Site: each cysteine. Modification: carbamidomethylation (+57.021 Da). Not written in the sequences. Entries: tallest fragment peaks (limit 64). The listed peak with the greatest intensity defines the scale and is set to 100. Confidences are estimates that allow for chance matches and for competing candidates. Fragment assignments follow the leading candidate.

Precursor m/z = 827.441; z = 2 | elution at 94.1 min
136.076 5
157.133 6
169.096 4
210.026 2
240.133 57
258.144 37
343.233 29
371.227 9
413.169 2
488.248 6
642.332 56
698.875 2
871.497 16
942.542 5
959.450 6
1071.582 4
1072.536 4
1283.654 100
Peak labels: 1283.65 y11, 240.13 b3-H2O, 642.33 y11^2+, 258.14 b3, 343.23 a4, 871.50 y7, 371.23 b4, 942.54 y8, 1071.58 y9, 169.10 b2-H2O, 413.17 internal PDEA, 698.88 y12^2+
Candidate: VSAIPDEAPTELQRK
Match confidence: 90%
Mods: none; Chemical formula: C71H120N20O25; Matched intensity: 92%; Bonds covered: 5 of 14; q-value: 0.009; Organism: Pseudomonas putida

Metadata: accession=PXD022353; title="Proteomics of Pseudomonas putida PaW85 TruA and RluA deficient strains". Sample from Pseudomonas putida KT2440. The study asks how loss of the tRNA pseudouridine synthases TruA or RluA changes the proteome of Pseudomonas putida, in relation to an elevated mutation frequency. Wild-type, truA deletion and rluA deletion strains were grown in three independent cultures each to mid-log phase and compared by label-free whole-cell proteomics. Experimental condition: strain: PaW85 (KT2440 isogenic); material: whole cells; genotype: rluA deletion; medium: M9 glucose + casamino acids; time: mid-log phase. Protein cleavage by trypsin. Instrument of acquisition: LTQ Orbitrap XL.